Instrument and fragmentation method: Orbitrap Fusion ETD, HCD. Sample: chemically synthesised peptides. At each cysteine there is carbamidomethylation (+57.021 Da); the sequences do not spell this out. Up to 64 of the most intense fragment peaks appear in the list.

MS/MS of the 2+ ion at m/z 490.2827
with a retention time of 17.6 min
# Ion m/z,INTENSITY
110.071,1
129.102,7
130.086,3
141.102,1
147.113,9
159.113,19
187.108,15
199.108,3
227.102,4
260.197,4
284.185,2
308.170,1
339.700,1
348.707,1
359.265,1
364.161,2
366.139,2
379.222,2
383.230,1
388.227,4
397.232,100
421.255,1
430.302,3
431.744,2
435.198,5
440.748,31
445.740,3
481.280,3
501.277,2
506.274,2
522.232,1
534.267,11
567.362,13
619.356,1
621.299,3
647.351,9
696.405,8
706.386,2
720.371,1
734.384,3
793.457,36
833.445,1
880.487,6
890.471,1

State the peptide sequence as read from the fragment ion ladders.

Precursor at m/z 490.2827 and 2+, hence neutral mass 978.551 Da.

y series, read from the C-terminus, beginning at water plus a proton (19.018):
y1 147.113: +128.095 = K
y2 260.197: +113.084 = L/I
y3 359.265: +99.068 = V
y4 430.302: +71.037 = A
y5 567.362: +137.060 = H
y6 696.405: +129.043 = E
y7 793.457: +97.052 = P
y8 880.487: +87.030 = S
Last y -> MH+ (whole peptide): 99.07 = V

b fragments, read from the N-terminus, starting with one proton (1.007):
b2 187.108: +186.101 = maybe S + V; order not shown
b? 621.299: +434.191 = a gap (residues unknown)
b? 720.371: +99.072 = V
b? 833.445: +113.074 = L/I
From the last b ion to the whole peptide (MH+ - H2O): 128.10 = K

The matching peptide is VSPEHAVLK; 978.550 Da is its calculated mass. The ladders do not distinguish L from I.

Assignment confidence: 0.99
Assigned peaks:
147.113 y1
260.197 y2
359.265 y3
430.302 y4
567.362 y5
284.185 y5 2+
696.405 y6
348.707 y6 2+
793.457 y7
397.232 y7 2+
880.487 y8
440.748 y8 2+
187.108 b2
621.299 b6
720.371 b7
833.445 b8
129.102 y1-H2O
130.086 y1-NH3
339.700 y6-H2O 2+
388.227 y7-H2O 2+
431.744 y8-H2O 2+
159.113 a2
481.280 prec-H2O 2+
199.108 internal PE-CO
227.102 internal PE
308.170 internal HAV
364.161 internal PEH
421.255 internal HAVL
435.198 internal PEHA
534.267 internal PEHAV
647.351 internal PEHAVL
110.071 imm. H